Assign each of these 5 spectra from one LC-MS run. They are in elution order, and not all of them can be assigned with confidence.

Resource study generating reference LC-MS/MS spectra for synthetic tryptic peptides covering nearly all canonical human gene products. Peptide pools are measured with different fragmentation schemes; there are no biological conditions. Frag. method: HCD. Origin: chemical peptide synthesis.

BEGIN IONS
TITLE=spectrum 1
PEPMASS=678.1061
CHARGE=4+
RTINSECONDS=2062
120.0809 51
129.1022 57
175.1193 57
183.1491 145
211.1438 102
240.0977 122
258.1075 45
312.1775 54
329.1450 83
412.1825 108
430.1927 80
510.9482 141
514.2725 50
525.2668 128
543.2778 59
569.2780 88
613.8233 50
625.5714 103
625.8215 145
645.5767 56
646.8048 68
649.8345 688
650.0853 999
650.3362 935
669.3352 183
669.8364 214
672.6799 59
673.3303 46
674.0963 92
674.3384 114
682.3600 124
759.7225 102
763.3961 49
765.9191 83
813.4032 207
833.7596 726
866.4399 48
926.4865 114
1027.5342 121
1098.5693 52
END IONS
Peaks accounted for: 175.1193 -> y1, 765.9191 -> y14^2, 510.9482 -> y14^3, 763.3961 -> y21^3, 833.7596 -> y23^3, 625.5714 -> y23^4, 649.8345 -> y24^4, 211.1438 -> b2, 673.3303 -> b13-H2O^2, 183.1491 -> a2, 120.0809 -> F immonium, 625.8215 -> y23^4 M+1, 650.0853 -> y24^4 M+1, 650.3362 -> y24^4 M+2
Putative peptide: LPPNTGYALHDPSRPRAPAFTFGAR
Probability: 60%
Observed mass: 2708.395 Da

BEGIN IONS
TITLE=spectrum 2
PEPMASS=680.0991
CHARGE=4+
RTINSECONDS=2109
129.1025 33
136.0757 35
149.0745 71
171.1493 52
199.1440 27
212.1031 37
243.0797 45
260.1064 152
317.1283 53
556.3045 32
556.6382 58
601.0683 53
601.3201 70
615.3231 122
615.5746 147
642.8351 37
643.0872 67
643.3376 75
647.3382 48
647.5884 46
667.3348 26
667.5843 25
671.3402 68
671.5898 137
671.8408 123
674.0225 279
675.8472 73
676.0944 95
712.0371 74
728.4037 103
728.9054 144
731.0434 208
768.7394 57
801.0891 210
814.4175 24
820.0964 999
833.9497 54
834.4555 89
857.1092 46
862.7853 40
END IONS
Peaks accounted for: 674.0225 -> y18^3, 712.0371 -> y19^3, 731.0434 -> y20^3, 768.7394 -> y21^3, 801.0891 -> y22^3, 601.0683 -> y22^4, 820.0964 -> y23^3, 615.3231 -> y23^4, 862.7853 -> y24^3, 647.3382 -> y24^4, 260.1064 -> b2, 317.1283 -> b3, 243.0797 -> b2-NH3, 675.8472 -> precursor-NH3^4, 212.1031 -> NP internal, 601.3201 -> y22^4 M+1, 615.5746 -> y23^4 M+1, 647.5884 -> y24^4 M+1, 676.0944 -> precursor-NH3^4 M+1
Putative peptide: MQGPLGNPENMVQLRPGPRQASSPR
Probability: 90%
PTMs: none
Observed mass: 2716.367 Da

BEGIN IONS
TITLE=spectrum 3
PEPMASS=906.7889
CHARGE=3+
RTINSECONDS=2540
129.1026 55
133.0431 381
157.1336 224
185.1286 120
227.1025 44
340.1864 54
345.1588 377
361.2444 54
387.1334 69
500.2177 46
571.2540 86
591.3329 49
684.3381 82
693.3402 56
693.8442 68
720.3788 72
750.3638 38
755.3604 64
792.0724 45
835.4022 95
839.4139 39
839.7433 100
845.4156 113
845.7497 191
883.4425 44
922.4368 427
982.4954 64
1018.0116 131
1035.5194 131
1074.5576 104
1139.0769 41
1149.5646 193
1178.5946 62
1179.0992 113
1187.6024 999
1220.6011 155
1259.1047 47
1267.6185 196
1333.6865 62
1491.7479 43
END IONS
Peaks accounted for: 361.2444 -> y3, 591.3329 -> y5, 720.3788 -> y6, 835.4022 -> y7, 922.4368 -> y8, 1035.5194 -> y9, 1149.5646 -> y10, 1220.6011 -> y11, 1333.6865 -> y12, 1491.7479 -> y14, 982.4954 -> y18^2, 1018.0116 -> y19^2, 1074.5576 -> y20^2, 1139.0769 -> y21^2, 1187.6024 -> y22^2, 792.0724 -> y22^3, 1267.6185 -> y23^2, 845.4156 -> y23^3, 185.1286 -> b2, 345.1588 -> b3, 571.2540 -> b5, 684.3381 -> b6, 883.4425 -> b8, 693.3402 -> b13^2, 129.1026 -> y1-H2O, 1178.5946 -> y22-H2O^2, 1179.0992 -> y22-NH3^2, 1259.1047 -> y23-NH3^2, 157.1336 -> a2, 227.1025 -> PE internal, 340.1864 -> PEL internal, 387.1334 -> C[+57.0215]PE internal, 500.2177 -> IC[+57.0215]PE internal, 133.0431 -> C(cam) immonium, 693.8442 -> b13^2 M+1, 845.7497 -> y23^3 M+1
Putative peptide: AIC[+57.0215]PELAQTDKSALANLSDETETLK
Probability: 99%
PTMs: carbamidomethylation on C3
Observed mass: 2717.345 Da

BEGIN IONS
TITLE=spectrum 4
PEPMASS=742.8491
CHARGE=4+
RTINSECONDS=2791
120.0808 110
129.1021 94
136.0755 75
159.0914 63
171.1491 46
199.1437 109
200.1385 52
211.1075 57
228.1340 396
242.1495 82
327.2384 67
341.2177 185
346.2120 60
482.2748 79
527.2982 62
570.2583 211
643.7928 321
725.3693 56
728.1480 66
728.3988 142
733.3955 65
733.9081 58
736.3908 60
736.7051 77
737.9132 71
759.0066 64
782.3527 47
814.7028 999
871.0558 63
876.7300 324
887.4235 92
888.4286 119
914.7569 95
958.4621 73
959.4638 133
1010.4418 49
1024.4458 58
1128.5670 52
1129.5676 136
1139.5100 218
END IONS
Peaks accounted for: 782.3527 -> y20^3, 814.7028 -> y21^3, 876.7300 -> y22^3, 228.1340 -> b2, 341.2177 -> b3, 527.2982 -> b4, 211.1075 -> b2-NH3, 725.3693 -> b13-NH3^2, 200.1385 -> a2, 242.1495 -> QL internal, 159.0914 -> W immonium
Putative peptide: LNIWPAVQGAC[+57.0215]KQLEVC[+57.0215]EHC[+57.0215]VEGDR
Probability: 60%
Observed mass: 2967.367 Da

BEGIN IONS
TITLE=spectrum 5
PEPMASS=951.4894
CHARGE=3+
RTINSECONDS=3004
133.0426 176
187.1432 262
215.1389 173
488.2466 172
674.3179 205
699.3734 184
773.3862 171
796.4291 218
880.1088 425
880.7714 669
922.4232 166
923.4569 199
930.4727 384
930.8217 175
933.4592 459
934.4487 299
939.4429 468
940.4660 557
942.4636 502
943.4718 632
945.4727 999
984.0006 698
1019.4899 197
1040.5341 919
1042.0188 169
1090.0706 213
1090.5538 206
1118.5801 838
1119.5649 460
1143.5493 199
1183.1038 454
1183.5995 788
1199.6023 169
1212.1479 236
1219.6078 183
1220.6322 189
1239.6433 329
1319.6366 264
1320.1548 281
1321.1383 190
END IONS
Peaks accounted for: 796.4291 -> y14^2, 940.4660 -> y16^2, 984.0006 -> y17^2, 1040.5341 -> y18^2, 1090.0706 -> y19^2, 1118.5801 -> y20^2, 1183.1038 -> y21^2, 1239.6433 -> y22^2, 880.1088 -> y23^3, 215.1389 -> b2, 488.2466 -> b4, 674.3179 -> b6, 773.3862 -> b7, 187.1432 -> a2, 945.4727 -> precursor-H2O^3, 133.0426 -> C(cam) immonium, 1183.5995 -> y21^2 M+1
Putative peptide: TLC[+57.0215]LEGVLSC[+57.0215]QPHESLGEVIDRIAR
Probability: 90%
PTMs: carbamidomethylation on C3 and carbamidomethylation on C10
Observed mass: 2851.446 Da